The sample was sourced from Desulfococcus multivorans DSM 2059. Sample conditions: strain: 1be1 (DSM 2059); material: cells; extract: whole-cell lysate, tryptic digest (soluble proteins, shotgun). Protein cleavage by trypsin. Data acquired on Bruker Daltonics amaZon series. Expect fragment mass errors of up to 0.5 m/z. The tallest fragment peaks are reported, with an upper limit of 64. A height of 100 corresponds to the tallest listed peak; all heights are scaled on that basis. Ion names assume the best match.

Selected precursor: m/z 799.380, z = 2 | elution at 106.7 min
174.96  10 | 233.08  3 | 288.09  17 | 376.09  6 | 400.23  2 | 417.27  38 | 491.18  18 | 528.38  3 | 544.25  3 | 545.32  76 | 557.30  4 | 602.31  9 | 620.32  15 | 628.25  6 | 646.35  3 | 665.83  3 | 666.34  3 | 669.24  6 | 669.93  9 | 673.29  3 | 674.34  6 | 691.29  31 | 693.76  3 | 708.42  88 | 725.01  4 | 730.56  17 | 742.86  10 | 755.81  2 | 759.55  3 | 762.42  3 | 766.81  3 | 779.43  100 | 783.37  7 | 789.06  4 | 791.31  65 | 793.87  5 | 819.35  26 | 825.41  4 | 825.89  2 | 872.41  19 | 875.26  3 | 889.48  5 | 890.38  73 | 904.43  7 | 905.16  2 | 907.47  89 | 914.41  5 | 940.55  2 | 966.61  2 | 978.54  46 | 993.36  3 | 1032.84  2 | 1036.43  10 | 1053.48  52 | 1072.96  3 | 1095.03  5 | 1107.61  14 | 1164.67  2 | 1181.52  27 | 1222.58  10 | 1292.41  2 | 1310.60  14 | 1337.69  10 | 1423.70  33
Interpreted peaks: 779.43 = y6 | 907.47 = y7 | 708.42 = y5 | 545.32 = y4 | 890.38 = b8 | 1053.48 = b9 | 978.54 = y8 | 417.27 = y3 | 1423.70 = b12 | 691.29 = b6 | 1181.52 = b10 | 819.35 = b7 | 872.41 = b8-H2O | 491.18 = b4 | 288.09 = y2 | 620.32 = b5 | 1107.61 = y9 | 1310.60 = b11 | 742.86 = y12++ | 1337.69 = y11 | 1036.43 = b9-NH3 | 174.96 = y1 | 1222.58 = y10 | 602.31 = b5-H2O | 674.34 = b6-NH3 | 669.24 = y11++ | 376.09 = b3 | 889.48 = y7-H2O | 673.29 = b6-H2O | 762.42 = y6-NH3 | 233.08 = a2 | 528.38 = y4-NH3 | 400.23 = y3-NH3
Leading candidate: LFDDEAQAYQELR
Confidence in the match: 0.99
Mods: none; Elemental formula: C70H104N18O25; Intensity explained: 82%; Source protein: ABC-type transporter, periplasmic subunit family 3 (dsmv_1479, S7U0E3); Location: 181-193; Precursor neutral mass: 1596.745 Da; Order not fixed by the main ion series: none